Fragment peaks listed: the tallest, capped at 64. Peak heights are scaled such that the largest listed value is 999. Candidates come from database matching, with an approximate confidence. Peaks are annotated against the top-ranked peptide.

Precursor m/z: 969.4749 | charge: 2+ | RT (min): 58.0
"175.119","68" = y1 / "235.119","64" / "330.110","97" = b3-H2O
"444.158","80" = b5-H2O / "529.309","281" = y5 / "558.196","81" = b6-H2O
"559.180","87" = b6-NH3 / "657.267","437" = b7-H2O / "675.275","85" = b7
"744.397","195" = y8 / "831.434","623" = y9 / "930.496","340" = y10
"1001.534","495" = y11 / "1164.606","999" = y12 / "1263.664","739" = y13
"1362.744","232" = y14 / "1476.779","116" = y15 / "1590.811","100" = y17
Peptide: EAM(ox)GGNVVYAVSGSAPLGSR
Estimated probability: 0.99
Mods: oxidation on M3; Monoisotopic mass: 1936.9313 Da; Share of listed intensity explained: 99%; Bonds covered: 11 of 19; Neutral mass: 1936.935 Da

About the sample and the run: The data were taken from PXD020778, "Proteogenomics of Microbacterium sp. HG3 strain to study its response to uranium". The sample under study is from Microbacterium sp. Sample details: strain: HG3. Protease for the digest: trypsin. The instrument was Q Exactive HF.